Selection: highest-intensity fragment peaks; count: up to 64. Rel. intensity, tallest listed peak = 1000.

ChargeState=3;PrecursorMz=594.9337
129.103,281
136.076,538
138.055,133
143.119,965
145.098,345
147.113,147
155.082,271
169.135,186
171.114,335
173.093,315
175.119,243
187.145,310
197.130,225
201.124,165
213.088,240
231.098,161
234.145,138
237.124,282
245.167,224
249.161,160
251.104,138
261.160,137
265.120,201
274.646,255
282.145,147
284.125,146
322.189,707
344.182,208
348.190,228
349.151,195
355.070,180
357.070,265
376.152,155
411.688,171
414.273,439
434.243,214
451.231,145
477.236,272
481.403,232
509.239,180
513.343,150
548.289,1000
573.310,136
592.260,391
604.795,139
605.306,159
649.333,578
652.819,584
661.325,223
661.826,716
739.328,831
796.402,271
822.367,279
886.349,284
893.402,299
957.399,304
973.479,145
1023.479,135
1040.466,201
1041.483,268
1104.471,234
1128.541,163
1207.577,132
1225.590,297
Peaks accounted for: 129.103 y1-H2O, 136.076 immonium Y, 145.098 a2, 147.113 y1, 155.082 b2-H2O, 173.093 b2, 234.145 y2, 284.125 b3-H2O, 348.190 y3, 477.236 y4, 592.260 y5, 661.325 b6-H2O, 739.328 y6, 822.367 y7-CH4SO, 893.402 y8-CH4SO, 957.399 y8, 1040.466 y9-CH4SO, 1104.471 y9
ID: ATETYIFAM(+15.99)FDENSK - 0.99
Formula: C79H115N17O28S; Calculated mass: 1781.7818 Da; Precursor mass error: -1.4 ppm; Bond coverage: 9 of 14; Observed mass: 1781.779 Da; Residues the ladder does not order: A1-T2, E3-I6, A8-M9
Likely also present: GISGFPPSSGTFTPEFR, 3+, precursor 595.29. Ions: 171.114 b2, 175.119 y1, 322.189 y2, 451.231 y3, 649.333 y5, 796.402 y6, 1128.541 y10, 1225.590 y11

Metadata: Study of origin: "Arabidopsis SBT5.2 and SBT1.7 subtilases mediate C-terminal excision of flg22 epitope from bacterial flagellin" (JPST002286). The study sought Arabidopsis apoplastic proteases that cleave bacterial flagellin at the C-terminus of the flg22 epitope. Proteins secreted into submerged culture medium were separated by native two-dimensional electrophoresis, active gel pieces were found with a fluorescence-quenching substrate and identified by in-gel digestion proteomics. Flagellin digests made with medium from wild-type and subtilase mutant plants were compared, and the leaf apoplast proteome was compared with the submerged culture medium proteome. Recorded for this sample: organism: Arabidopsis thaliana; strain: Columbia; material: submerged culture medium; genotype: wild type; medium: B5 liquid medium with 1% sucrose; extract: Lys-C/trypsin digest. Protease used: trypsin. Which instrument and fragmentation? Q Exactive and HCD.